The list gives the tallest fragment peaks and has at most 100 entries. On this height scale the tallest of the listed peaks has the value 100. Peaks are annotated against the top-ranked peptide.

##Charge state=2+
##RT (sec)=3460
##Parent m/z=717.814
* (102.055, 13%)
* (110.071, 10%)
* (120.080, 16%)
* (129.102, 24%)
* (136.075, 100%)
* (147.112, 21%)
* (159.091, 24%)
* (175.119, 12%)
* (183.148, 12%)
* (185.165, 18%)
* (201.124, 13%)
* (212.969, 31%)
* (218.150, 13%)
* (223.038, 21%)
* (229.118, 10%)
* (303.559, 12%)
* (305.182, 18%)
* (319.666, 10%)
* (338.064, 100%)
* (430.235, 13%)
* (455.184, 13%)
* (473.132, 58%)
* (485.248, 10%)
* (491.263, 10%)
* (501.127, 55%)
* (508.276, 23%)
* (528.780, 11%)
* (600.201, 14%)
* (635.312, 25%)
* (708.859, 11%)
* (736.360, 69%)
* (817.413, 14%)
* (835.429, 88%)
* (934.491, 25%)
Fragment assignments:
147.112  y1
218.150  y2
305.182  y3
491.263  y4
635.312  y6
736.360  y7
835.429  y8
934.491  y9
223.038  b2
338.064  b3
501.127  b4
600.201  b5
129.102  y1-H2O
201.124  y2-NH3
817.413  y8-H2O
473.132  a4
136.075  imm Y
159.091  imm W
Assignment: C(triox)ADYVVTGSWSAK
Conf.: 85%
Competing matches: n/a
Mods: trioxidation on C1
Calculated mass: 1433.6133 Da
Matched intensity: 76%
Source protein: Phosphoserine aminotransferase (PSAT1, A0A3S5ZPF7)
Residues: 166-178
Organism: Bos taurus
Neutral mass: 1433.613 Da

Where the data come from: The sample was taken from Bos taurus. Experimental condition: strain: German Holstein; material: kidney cortex and medulla; medium: total mixed ration, 15% crude protein. The protein sample was treated with trypsin for digestion. The mass spectrometer was Q Exactive HF.